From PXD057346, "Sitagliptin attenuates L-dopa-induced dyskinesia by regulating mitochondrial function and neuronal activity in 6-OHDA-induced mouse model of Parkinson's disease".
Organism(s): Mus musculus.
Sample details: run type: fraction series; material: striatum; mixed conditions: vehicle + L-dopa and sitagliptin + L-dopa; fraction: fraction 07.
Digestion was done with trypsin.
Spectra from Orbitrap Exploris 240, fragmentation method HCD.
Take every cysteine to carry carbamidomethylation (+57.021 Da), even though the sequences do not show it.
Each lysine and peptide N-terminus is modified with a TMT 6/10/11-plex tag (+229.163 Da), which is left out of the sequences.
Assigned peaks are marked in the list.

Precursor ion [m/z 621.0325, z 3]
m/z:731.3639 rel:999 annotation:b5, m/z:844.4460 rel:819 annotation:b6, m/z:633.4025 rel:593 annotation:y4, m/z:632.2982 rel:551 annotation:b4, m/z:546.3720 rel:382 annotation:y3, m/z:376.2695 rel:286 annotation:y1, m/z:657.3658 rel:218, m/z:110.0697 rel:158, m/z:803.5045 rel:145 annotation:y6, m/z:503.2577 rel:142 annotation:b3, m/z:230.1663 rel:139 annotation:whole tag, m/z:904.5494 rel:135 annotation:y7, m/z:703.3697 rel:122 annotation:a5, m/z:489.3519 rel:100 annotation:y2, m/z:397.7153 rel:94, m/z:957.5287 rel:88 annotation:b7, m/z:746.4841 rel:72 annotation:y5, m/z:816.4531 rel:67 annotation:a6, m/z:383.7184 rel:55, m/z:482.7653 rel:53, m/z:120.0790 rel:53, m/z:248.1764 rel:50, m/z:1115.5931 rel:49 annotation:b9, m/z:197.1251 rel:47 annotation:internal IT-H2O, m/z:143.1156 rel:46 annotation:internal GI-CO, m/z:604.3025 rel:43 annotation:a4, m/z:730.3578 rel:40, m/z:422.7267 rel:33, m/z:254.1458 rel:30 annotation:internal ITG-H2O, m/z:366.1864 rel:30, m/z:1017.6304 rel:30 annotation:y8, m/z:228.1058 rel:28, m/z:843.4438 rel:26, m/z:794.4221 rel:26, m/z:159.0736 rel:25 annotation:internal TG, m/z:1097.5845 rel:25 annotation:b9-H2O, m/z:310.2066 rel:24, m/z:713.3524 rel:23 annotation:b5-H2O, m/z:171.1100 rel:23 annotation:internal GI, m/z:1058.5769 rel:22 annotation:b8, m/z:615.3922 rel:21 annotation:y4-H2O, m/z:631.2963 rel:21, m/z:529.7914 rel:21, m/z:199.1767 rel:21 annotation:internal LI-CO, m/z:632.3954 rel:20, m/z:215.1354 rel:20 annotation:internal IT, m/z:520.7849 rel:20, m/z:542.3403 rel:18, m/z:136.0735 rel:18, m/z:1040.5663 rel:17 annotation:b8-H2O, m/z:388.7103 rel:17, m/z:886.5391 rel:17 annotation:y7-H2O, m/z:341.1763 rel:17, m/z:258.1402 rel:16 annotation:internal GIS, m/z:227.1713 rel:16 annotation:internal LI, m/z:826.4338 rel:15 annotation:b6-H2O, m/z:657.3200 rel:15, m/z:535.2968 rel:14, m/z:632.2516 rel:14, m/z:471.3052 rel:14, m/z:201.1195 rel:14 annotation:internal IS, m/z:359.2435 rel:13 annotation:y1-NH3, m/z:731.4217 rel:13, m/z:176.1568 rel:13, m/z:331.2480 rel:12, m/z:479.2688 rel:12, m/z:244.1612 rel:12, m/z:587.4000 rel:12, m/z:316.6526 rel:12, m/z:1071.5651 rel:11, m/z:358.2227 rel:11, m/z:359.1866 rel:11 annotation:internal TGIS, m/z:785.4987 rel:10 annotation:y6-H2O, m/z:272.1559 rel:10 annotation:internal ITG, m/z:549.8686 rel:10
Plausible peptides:
1. SADEVLITGISGLK	0.99
Mods: only the fixed ones | Molecular formula: C77[13C]8H147N17[15N]2O26 | Calculated mass: 1860.0974 Da | Bond coverage: 11 of 13 | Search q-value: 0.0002 | Organism: Mus musculus